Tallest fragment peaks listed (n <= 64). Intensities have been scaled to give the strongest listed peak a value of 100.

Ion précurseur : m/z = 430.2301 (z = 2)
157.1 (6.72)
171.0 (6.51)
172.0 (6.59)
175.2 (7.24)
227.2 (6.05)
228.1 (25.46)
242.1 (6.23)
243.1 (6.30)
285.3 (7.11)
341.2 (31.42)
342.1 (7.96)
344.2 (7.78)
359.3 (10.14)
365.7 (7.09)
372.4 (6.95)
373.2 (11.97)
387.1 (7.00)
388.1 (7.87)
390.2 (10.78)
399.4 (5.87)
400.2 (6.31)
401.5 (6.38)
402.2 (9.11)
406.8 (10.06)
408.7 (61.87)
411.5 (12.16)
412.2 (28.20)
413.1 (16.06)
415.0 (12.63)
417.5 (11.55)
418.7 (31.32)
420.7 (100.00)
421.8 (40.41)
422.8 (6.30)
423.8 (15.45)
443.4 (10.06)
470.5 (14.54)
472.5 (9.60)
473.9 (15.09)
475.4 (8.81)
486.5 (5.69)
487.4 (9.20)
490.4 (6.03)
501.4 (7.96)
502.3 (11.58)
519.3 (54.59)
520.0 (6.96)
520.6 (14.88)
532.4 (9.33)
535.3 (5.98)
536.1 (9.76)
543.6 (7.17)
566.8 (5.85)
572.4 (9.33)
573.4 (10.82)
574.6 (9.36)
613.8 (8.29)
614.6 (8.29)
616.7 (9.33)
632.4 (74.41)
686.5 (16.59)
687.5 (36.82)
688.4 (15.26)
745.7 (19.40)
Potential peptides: none found

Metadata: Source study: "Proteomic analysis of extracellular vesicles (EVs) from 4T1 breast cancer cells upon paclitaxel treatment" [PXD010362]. The origin of the sample is Mus musculus. Recorded for this sample: strain: 4T1; material: extracellular vesicles; treatment: vehicle (cremophor); time: 72 h; medium: EV-depleted medium with 5% FBS. Analysis was carried out on LTQ Orbitrap Elite. Fragments were measured at unit resolution, so match them within 0.5 m/z.